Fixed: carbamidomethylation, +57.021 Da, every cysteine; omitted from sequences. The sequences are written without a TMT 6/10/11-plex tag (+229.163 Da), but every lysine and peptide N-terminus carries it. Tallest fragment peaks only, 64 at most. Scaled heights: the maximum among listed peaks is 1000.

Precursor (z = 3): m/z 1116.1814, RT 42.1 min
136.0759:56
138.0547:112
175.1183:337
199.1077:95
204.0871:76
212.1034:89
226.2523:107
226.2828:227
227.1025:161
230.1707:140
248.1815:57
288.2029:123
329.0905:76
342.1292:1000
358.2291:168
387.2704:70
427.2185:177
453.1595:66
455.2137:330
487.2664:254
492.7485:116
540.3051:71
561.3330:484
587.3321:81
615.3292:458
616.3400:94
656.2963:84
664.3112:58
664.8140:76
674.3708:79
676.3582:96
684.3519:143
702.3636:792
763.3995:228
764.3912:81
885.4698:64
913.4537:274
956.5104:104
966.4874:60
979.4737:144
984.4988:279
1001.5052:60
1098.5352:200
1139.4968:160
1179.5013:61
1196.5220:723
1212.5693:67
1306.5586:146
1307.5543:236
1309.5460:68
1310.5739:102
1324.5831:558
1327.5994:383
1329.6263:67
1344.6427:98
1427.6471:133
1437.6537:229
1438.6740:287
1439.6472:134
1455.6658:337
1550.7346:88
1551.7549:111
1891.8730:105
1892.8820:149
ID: QEQSPNANNDQPEDLIQGCSESDSSVLR
Est. probability: 0.99
Mods: only the fixed ones
Formula: C131[13C]4H217N40[15N]O56S
Calculated mass: 3345.5218 Da
Precursor mass error: +0.2 ppm
Bond coverage: 22 of 27
Neutral mass: 3345.522 Da
Stretches of unproven order: P5-N6, P12-D14, S20-E21
Matched peaks: int PED 342.1292; b4 702.3636; y11 1196.5220; y12 1324.5831; y5 561.3330; b3 615.3292; b10 1327.5994; b11 1455.6658; y1 175.1183; int PEDL 455.2137; b7 984.4988; b6 913.4537; b2 487.2664; y12-NH3 1307.5543; y13 1437.6537; y7 763.3995; b8 1098.5352; b1 358.2291; int PE 227.1025; y10 1139.4968; b15-NH3 1892.8820; y12-H2O 1306.5586; y9 979.4737; b4-H2O 684.3519; cleaved tag 230.1707; y2 288.2029; y17 1891.8730; b10-NH3 1310.5739; y6 676.3582; int PE-CO 199.1077; int PN 212.1034; y14 1550.7346; a3 587.3321; y3 387.2704; b9 1212.5693; y11-NH3 1179.5013; b7-H2O 966.4874

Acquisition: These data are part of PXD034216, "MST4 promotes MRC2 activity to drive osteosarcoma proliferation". The sample originates from Homo sapiens. The sample: strain: SaOS-2; material: osteosarcoma cells; tmt mix: MST4 overexpression and empty vector control, three replicates each. The digesting enzyme was trypsin. Acquisition details: instrument Orbitrap Fusion, fragmentation HCD.